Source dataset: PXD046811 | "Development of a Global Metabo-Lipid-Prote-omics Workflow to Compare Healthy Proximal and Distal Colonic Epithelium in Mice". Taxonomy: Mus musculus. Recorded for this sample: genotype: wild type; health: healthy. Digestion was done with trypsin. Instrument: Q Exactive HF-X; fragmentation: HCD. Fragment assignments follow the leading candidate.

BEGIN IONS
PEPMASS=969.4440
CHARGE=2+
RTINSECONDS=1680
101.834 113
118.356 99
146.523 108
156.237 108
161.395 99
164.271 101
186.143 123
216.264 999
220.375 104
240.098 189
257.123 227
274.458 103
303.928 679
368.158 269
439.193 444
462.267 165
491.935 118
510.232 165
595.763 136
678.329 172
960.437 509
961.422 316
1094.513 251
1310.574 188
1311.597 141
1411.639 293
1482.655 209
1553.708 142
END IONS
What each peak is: 462.267 = y4, 678.329 = y6 +SE, 1094.513 = y10, 1310.574 = y12 +SE, 1411.639 = y13 +T, 1482.655 = y14 +A, 1553.708 = y15 +A, 257.123 = b2 +QQ, 240.098 = b2-NH3, 368.158 = b3-NH3, 439.193 = b4-NH3, 510.232 = b5-NH3, 960.437 = p-H2O++
ID: QQQAATSESSNQSETSVR [90%]
Calculated mass: 1936.8722 Da
Mass error: +0.6 ppm
Bonds covered: 8 of 17
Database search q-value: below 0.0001
Organism: Mus musculus
Neutral mass: 1936.873 Da